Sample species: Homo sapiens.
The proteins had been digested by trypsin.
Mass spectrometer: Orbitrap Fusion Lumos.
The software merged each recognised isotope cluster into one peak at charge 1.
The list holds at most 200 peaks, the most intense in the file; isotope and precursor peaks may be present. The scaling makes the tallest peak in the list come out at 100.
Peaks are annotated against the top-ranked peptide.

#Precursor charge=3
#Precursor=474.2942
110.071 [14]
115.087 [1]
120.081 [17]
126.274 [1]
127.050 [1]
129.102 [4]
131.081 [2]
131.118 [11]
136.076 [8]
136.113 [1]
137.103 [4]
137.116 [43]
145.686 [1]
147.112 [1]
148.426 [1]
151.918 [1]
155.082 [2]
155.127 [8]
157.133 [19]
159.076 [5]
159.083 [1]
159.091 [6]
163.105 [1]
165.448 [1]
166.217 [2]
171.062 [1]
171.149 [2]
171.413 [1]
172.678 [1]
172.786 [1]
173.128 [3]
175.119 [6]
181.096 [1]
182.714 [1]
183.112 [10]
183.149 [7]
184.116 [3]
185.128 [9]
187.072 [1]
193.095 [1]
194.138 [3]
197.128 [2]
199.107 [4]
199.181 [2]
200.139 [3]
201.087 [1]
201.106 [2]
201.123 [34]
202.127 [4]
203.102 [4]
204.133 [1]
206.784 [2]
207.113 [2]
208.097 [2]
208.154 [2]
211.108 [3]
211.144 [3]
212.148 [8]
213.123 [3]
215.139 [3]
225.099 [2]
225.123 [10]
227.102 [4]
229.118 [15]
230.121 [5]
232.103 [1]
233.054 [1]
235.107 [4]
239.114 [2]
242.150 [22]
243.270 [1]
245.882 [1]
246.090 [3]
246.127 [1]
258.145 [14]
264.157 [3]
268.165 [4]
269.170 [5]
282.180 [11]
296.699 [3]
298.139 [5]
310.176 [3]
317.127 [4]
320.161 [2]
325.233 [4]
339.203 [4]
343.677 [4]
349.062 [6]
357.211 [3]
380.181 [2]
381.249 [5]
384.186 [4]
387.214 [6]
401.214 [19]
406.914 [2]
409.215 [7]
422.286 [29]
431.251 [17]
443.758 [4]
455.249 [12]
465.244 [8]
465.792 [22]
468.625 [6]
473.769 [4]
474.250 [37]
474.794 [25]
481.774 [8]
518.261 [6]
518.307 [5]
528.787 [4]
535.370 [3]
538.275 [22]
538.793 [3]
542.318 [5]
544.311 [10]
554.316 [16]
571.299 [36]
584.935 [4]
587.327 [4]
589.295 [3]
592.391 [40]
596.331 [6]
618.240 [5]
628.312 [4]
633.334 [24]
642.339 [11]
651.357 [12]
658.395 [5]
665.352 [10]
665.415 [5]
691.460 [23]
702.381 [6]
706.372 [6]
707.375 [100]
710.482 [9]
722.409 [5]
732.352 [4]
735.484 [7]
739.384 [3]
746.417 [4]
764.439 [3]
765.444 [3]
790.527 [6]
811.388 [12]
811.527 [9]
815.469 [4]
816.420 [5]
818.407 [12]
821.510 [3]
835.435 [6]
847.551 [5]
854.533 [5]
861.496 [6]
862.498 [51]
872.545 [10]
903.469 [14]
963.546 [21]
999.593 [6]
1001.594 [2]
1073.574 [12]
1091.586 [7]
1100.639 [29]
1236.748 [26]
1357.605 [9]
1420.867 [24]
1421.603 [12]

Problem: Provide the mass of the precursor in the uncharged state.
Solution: By the relation M = (m/z − 1.00728) × 3, M is 1419.861 Da.

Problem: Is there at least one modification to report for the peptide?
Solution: Yes, it is modified: a heavy SILAC label on K3 and a heavy SILAC label on K13.

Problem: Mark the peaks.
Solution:
- 155.127: y1
- 212.148: y2
- 325.233: y3
- 422.286: y4
- 535.370: y5
- 735.484: y7
- 872.545: y8
- 1100.639: y10
- 1236.748: y11
- 185.128: b2
- 387.214: b7++
- 443.758: b8++
- 999.593: b9
- 137.116: y1-H2O
- 194.138: y2-H2O
- 854.533: y8-H2O
- 157.133: a2
- 1420.867: parent
- 110.071: Imm-H

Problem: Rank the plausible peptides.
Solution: ALK[Label:13C(6)15N(2)]PMHSLIPLGK[Label:13C(6)15N(2)]
Confidence: 0.99